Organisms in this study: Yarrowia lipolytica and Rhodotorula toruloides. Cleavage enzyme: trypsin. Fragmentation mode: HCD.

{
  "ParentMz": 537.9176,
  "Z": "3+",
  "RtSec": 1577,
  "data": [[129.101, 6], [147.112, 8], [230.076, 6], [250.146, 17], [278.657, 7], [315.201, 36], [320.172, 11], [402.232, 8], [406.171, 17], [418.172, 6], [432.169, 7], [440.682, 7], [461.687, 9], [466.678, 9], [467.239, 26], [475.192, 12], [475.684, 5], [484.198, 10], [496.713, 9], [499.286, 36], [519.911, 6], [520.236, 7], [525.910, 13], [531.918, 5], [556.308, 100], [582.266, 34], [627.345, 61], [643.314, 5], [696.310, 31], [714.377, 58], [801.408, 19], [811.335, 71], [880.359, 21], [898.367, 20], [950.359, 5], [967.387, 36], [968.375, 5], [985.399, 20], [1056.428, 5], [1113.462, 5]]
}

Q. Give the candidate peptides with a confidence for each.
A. RYFDNDSSAGPSPAK
Assignment confidence: 0.99

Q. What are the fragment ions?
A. 556.308 y6, 811.335 b6, 627.345 y7, 714.377 y8, 315.201 y3, 499.286 y5, 967.387 b8-H2O, 582.266 b4, 696.310 b5, 467.239 b3, 880.359 b7-H2O, 985.399 b8, 898.367 b7, 801.408 y9, 406.171 b6++, 250.146 y5++, 320.172 b2, 484.198 b8-H2O++, 147.112 y1, 402.232 y4, 278.657 y6++, 440.682 b7-H2O++, 129.101 y1-H2O, 230.076 int DN, 531.918 p-H2O+++, 1113.462 b10, 1056.428 b9, 968.375 b8-NH3

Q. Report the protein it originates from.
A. BY PROTMAP: gi|342320658|gb|EGU12597.1| Ribosomal processing [Rhodotorula glutinis ATCC 204091] (FGENESH: predicted gene_1.172, A0A0K3CB04, Rhodotorula toruloides), residues 6 to 20 (shared; other genes: 1).

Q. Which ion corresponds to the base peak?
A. The ion at m/z 556.308 is y6, corresponding to the last 6 residues (GPSPAK), charge 1+.